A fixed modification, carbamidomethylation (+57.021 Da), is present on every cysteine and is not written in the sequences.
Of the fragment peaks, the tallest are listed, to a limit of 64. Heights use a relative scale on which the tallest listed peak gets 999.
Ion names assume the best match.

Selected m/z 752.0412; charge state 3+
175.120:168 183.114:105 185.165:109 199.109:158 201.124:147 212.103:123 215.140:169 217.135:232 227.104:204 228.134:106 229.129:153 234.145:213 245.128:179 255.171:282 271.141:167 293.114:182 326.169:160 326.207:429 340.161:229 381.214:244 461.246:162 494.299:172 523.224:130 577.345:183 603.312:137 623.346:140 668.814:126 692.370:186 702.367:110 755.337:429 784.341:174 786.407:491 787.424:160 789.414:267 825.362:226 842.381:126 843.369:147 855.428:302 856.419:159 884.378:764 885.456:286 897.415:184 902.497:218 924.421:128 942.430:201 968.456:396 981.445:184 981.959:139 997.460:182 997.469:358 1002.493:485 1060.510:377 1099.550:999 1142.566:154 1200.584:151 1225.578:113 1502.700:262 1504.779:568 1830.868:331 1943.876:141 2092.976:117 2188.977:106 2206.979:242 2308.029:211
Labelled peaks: y2 +SK at 234.145; y3 +F at 381.214; y4 +L at 494.299; y5 +E at 623.346; y6 +Y at 786.407; y9 +EQV at 1142.566; b3 +VGN at 271.141
Call: VGNLSFYTTEEQVYELFSK
Confidence: high, 90%
Monoisotopic mass: 2253.0841 Da; Precursor error: +7.8 ppm; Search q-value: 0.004; Source protein: Nuclear cap-binding protein subunit 2 (SMACR_05283, A0A8S8ZN74); Organism: Sordaria macrospora; Neutral mass: 2253.102 Da; Peptide ends: one end was not made by the enzyme

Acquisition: The sample is from Sordaria macrospora. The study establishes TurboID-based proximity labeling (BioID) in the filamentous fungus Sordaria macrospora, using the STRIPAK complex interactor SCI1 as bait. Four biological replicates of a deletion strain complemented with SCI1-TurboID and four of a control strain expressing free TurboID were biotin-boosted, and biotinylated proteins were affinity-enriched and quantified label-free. Sample details: material: mycelium; medium: Sordaria Westergaard's medium with 50 nM biotin and 40 mg/L arginine; time: 4 days growth; treatment: biotin boost 10 µM, 30 min; extract: biotin affinity purification (Strep-Tactin). Enzyme used for proteolysis: trypsin. Spectra were acquired on Q Exactive HF. These are deconvoluted peaks, so an ion of higher charge, the precursor included, can appear at its 1+ m/z.